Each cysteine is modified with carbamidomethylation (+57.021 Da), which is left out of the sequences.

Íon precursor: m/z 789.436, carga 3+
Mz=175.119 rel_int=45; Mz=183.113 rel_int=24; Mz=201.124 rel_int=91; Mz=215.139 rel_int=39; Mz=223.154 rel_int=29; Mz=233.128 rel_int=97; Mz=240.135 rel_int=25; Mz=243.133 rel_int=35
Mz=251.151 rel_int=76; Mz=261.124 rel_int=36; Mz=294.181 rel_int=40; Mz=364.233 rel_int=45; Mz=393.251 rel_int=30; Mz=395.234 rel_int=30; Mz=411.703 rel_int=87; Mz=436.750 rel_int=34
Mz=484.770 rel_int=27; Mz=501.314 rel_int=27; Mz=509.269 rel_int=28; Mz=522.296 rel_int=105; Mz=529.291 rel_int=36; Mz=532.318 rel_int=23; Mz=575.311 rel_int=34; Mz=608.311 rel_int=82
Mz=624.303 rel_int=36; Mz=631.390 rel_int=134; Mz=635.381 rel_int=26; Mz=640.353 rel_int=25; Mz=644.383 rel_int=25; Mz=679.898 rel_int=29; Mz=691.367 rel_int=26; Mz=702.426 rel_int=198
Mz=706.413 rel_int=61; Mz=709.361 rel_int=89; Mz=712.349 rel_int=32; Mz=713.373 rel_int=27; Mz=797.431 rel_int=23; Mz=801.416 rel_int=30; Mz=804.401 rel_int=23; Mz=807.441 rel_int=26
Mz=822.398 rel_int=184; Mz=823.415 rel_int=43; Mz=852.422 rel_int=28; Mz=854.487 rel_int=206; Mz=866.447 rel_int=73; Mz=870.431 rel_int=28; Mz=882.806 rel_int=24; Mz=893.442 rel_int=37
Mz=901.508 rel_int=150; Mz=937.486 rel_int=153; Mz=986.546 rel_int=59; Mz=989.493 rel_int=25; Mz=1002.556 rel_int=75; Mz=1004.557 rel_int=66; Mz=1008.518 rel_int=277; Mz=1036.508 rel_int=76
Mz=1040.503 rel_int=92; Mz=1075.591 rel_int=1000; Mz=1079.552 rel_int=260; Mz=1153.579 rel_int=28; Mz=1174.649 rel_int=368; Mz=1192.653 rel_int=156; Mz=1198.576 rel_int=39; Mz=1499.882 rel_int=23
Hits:
1. HIIPAVASTNAVIAAACALEVFK (confidence 99%)
Modifications: only the fixed ones; Chemical formula: C107H176N28O30S; Matched intensity: 63%; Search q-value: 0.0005; Neutral mass: 2365.286 Da
Identified fragments:
  215.139 internal-LE-CO
  223.154 a2
  243.133 internal-LE
  251.151 b2
  294.181 y2
  364.233 b3
  393.251 y3
  395.234 b8++
  436.750 b9-H2O++
  522.296 y4
  529.291 b11-H2O++
  532.318 b5
  631.390 b6
  635.381 y5
  644.383 b13++
  679.898 b14++
  702.426 b7
  706.413 y6
  866.447 y7
  937.486 y8
  986.546 b10-H2O
  1004.557 b10
  1008.518 y9
  1075.591 b11
  1079.552 y10
  1174.649 b12
  1192.653 y11

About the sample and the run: The sample was prepared from Nematostella vectensis. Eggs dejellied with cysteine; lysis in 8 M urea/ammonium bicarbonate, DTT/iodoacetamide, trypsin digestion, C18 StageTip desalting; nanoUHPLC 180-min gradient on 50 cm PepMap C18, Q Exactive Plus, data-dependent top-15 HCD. The protease here was trypsin. Charge deconvolution was applied to those fragments whose charge was readable.